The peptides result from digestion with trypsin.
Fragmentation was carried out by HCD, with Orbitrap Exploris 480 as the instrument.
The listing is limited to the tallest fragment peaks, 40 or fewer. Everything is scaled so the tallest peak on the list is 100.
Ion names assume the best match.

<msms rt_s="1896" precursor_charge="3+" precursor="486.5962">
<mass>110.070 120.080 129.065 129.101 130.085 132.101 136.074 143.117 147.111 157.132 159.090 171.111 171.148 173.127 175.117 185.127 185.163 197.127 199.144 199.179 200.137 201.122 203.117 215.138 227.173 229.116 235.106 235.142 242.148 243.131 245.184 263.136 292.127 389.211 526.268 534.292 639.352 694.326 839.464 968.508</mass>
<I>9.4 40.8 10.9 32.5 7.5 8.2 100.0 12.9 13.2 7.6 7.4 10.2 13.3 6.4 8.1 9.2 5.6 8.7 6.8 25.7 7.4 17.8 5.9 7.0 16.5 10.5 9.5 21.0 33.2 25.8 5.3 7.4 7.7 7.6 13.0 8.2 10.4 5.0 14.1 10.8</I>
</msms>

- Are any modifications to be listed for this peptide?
  No reportable modification.

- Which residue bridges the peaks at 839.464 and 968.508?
  The difference is 129.044, which corresponds to glutamate (E), residue mass 129.043.

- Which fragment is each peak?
  110.070 immonium H; 129.065 b(2); 129.101 y(1)-18; 130.085 y(1)-17; 136.074 immonium Y; 147.111 y(1); 292.127 b(3); 389.211 y(3); 526.268 y(4); 534.292 y(9)(2+); 639.352 y(5); 839.464 y(7); 968.508 y(8)

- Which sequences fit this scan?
  GAYVVESIIHNQK - 99%

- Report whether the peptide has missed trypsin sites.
  Count: 0.

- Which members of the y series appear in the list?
  y1, y3, y4, y5, y7, y8 and y9.

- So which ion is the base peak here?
  The ion immonium Y accounts for m/z 136.074: the immonium ion of tyrosine.